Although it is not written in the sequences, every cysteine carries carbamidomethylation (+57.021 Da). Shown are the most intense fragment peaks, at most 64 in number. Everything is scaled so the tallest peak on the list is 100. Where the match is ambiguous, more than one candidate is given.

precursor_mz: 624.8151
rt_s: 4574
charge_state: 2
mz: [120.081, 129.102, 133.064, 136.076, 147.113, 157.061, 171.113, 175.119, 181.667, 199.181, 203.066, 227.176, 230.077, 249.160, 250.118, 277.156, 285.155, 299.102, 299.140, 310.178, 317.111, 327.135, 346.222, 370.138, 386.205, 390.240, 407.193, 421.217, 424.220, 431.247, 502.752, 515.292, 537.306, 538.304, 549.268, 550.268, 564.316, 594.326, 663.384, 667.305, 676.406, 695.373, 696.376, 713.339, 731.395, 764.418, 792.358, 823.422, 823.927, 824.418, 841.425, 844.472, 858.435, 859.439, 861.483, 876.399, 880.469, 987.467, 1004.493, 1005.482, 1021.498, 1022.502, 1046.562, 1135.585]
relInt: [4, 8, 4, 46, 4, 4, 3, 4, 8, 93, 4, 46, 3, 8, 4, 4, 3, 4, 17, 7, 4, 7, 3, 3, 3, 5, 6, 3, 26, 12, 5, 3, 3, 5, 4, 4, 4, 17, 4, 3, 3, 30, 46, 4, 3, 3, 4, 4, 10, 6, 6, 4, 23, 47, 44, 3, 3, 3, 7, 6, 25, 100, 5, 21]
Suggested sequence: SDGGAPTVEFLR (strong, 90%)
Theoretical neutral mass: 1247.6146 Da
Precursor mass error: +0.8 ppm
Backbone bonds with an ion: 6 of 11
Taxon: Mycobacterium tuberculosis
Stretches of unproven order: S1-D2, P6-T7, E9-L11
Peak annotations: 175.119 (y1); 564.316 (y4); 663.384 (y5); 861.483 (y7); 431.247 (y7++); 1046.562 (y10); 203.066 (b2); 317.111 (b4); 299.102 (b4-H2O); 370.138 (b5-H2O); 667.305 (b8-H2O); 120.081 (imm(F))
Probable second peptide in the scan: ILYYTGINYK, charge 2, m/z 624.34; its peaks: 147.113 (y1); 227.176 (b2); 310.178 (y2); 390.240 (b3); 424.220 (y3); 537.306 (y4); 594.326 (y5); 695.373 (y6); 858.435 (y7); 1021.498 (y8)

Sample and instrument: Derived from Mycobacterium tuberculosis H37Rv. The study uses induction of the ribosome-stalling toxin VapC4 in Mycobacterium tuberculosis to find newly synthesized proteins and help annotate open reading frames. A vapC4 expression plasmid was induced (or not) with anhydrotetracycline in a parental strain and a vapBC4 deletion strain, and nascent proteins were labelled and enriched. Proteolytic enzyme: trypsin. Note that the instrument was Orbitrap Eclipse.